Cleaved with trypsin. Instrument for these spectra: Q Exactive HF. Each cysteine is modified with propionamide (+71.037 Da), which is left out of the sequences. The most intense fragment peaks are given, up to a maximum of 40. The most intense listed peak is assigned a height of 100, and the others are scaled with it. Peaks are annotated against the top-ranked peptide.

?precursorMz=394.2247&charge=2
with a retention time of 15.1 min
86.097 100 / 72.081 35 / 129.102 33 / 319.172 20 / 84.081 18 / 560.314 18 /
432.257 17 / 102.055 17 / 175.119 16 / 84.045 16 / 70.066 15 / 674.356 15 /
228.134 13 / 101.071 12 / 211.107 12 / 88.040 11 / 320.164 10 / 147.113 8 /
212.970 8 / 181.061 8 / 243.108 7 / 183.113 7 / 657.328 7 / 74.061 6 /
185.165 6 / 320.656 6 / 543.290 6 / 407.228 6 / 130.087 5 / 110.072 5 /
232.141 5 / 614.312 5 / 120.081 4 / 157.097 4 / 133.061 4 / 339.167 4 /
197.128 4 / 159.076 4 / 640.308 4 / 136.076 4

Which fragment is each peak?
175.119 (y1 +R), 232.141 (y2 +G), 319.172 (y3 +S), 432.257 (y4 +L), 560.314 (y5 +Q), 674.356 (y6 +N), 228.134 (b2 +IN), 543.290 (y5-NH3), 657.328 (y6-NH3), 211.107 (b2-NH3), 339.167 (b3-NH3), 243.108 (internal-NQ), 84.045 (Imm-Q-NH3), 86.097 (Imm-L/I), 101.071 (Imm-Q)

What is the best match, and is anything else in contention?
1. INQLSGR (0.99)

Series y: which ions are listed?
y1, y2, y3, y4, y5 and y6.

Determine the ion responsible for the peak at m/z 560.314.
Ion y5 is the peak at m/z 560.314: the last 5 residues (QLSGR), charge 1+.

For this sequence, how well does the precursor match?
Against the calculated m/z of 394.2247, the error is +0.1 ppm.